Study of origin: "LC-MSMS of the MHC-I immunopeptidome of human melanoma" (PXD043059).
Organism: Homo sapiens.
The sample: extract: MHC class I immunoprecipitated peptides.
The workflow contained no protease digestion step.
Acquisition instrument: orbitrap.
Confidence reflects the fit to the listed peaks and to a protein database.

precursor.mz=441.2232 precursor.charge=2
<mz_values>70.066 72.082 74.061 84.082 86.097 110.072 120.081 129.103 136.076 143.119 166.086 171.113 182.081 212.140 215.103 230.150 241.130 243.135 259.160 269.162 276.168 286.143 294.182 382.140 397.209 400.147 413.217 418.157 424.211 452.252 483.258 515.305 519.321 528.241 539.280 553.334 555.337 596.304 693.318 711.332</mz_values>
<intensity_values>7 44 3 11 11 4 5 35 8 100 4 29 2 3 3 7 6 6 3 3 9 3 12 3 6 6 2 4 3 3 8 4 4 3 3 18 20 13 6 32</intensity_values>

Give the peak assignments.
72.082 [V immonium]; 74.061 [T immonium]; 84.082 [K-17 immonium]; 120.081 [F immonium]; 143.119 [a2]; 166.086 [y1]; 171.113 [b2]; 212.140 [int TK-18]; 215.103 [int VD]; 230.150 [int TK]; 286.143 [b3]; 294.182 [y2]; 452.252 [y4]; 539.280 [y5]; 596.304 [y6]; 693.318 [y7-18]; 711.332 [y7]

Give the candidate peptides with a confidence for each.
AVDGSGTKF
Confidence in the match: 0.99
Not ruled out: none close

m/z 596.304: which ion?
mz=596.304; ion=y6; description=the last 6 residues (GSGTKF), charge 1+

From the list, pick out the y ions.
y1, y2, y4, y5, y6 and y7.

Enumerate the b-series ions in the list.
b2 and b3.